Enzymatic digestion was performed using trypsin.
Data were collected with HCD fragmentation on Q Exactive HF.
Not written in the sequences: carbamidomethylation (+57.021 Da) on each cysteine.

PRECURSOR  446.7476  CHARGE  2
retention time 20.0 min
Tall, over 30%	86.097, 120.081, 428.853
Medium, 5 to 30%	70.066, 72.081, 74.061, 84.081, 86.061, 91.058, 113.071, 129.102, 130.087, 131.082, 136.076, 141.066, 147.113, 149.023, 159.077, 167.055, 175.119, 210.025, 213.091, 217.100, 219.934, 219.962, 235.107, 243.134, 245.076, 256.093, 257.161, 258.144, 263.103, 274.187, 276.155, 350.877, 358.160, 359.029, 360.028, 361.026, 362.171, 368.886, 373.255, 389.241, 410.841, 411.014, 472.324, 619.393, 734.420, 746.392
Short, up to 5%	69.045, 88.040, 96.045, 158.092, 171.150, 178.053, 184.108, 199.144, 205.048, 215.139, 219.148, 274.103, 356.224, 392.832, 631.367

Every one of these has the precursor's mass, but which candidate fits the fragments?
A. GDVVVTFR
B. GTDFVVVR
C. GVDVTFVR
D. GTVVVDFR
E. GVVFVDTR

Answer: B
Per candidate, the matched b and y ions number 1 for A, 8 for B, 2 for C, 4 for D and 1 for E.

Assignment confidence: very high, 99%
Fragment matches:
- y1, 175.119
- y2, 274.187
- y3, 373.255
- y4, 472.324
- y5, 619.393
- y6, 734.420
- b2, 159.077
- b3, 274.103
- y1-NH3, 158.092
- y2-NH3, 257.161
- b2-H2O, 141.066
- b3-H2O, 256.093
- a2, 131.082
- internal-DFV, 362.171
- V immonium, 72.081
- T immonium, 74.061
- D immonium, 88.040
- F immonium, 120.081